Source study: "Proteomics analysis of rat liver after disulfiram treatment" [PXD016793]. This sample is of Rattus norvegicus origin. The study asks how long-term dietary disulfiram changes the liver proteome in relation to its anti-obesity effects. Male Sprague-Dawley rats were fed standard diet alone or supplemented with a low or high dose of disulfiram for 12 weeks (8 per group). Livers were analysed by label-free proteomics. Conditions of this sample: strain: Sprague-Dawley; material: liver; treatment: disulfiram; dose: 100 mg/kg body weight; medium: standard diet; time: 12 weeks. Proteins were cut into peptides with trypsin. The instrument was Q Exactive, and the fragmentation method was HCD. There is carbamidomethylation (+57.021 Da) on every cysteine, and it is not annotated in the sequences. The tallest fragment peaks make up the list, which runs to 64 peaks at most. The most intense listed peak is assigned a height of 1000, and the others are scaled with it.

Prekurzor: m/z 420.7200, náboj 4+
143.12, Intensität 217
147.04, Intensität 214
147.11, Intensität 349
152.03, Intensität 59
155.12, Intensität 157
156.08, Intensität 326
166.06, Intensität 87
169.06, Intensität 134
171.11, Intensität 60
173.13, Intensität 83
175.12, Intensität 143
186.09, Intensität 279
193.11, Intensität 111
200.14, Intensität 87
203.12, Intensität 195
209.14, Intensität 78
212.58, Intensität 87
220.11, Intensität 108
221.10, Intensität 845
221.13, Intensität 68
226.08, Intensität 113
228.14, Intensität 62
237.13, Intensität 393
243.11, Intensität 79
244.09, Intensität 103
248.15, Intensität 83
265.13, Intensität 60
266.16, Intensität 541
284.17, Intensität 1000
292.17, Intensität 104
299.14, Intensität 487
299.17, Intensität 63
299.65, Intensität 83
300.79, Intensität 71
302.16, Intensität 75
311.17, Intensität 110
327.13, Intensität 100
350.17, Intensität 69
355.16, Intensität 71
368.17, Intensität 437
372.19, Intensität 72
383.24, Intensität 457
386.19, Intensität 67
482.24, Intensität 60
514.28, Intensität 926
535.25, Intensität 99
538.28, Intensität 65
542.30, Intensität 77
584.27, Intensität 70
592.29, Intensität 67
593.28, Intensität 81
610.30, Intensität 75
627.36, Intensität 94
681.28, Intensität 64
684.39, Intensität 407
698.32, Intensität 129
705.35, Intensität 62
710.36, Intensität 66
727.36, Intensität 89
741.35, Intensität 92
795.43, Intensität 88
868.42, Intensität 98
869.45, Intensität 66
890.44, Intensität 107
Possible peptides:
1. YYKENLGQGIMVHK [confident]
Elemental formula: C76H118N20O21S; Intensity explained: 49%; Bonds covered: 10 of 13; Protein match: Epoxide hydrolase 1 (Ephx1, P07687); Position in protein: 373-386; Observed mass: 1678.851 Da; Order not shown by the fragments: K3-E4, L6-G7
What each peak is:
143.12, Intensität 217 [none]
147.04, Intensität 214 [none]
147.11, Intensität 349 [y1]
152.03, Intensität 59 [none]
155.12, Intensität 157 [none]
156.08, Intensität 326 [none]
166.06, Intensität 87 [none]
169.06, Intensität 134 [none]
171.11, Intensität 60 [none]
173.13, Intensität 83 [none]
175.12, Intensität 143 [none]
186.09, Intensität 279 [none]
193.11, Intensität 111 [none]
200.14, Intensität 87 [none]
203.12, Intensität 195 [none]
209.14, Intensität 78 [none]
212.58, Intensität 87 [none]
220.11, Intensität 108 [none]
221.10, Intensität 845 [none]
221.13, Intensität 68 [none]
226.08, Intensität 113 [none]
228.14, Intensität 62 [none]
237.13, Intensität 393 [none]
243.11, Intensität 79 [internal GQG]
244.09, Intensität 103 [none]
248.15, Intensität 83 [none]
265.13, Intensität 60 [none]
266.16, Intensität 541 [y2-H2O]
284.17, Intensität 1000 [y2]
292.17, Intensität 104 [none]
299.14, Intensität 487 [a2]
299.17, Intensität 63 [internal LGQ]
299.65, Intensität 83 [none]
300.79, Intensität 71 [none]
302.16, Intensität 75 [internal GIM]
311.17, Intensität 110 [none]
327.13, Intensität 100 [b2]
350.17, Intensität 69 [none]
355.16, Intensität 71 [none]
368.17, Intensität 437 [internal MVH]
372.19, Intensität 72 [internal KEN]
383.24, Intensität 457 [y3]
386.19, Intensität 67 [none]
482.24, Intensität 60 [none]
514.28, Intensität 926 [y4]
535.25, Intensität 99 [internal YKEN]
538.28, Intensität 65 [none]
542.30, Intensität 77 [none]
584.27, Intensität 70 [b4]
592.29, Intensität 67 [none]
593.28, Intensität 81 [none]
610.30, Intensität 75 [none]
627.36, Intensität 94 [y5]
681.28, Intensität 64 [b5-NH3]
684.39, Intensität 407 [y6]
698.32, Intensität 129 [b5]
705.35, Intensität 62 [none]
710.36, Intensität 66 [none]
727.36, Intensität 89 [none]
741.35, Intensität 92 [none]
795.43, Intensität 88 [none]
868.42, Intensität 98 [b7]
869.45, Intensität 66 [none]
890.44, Intensität 107 [none]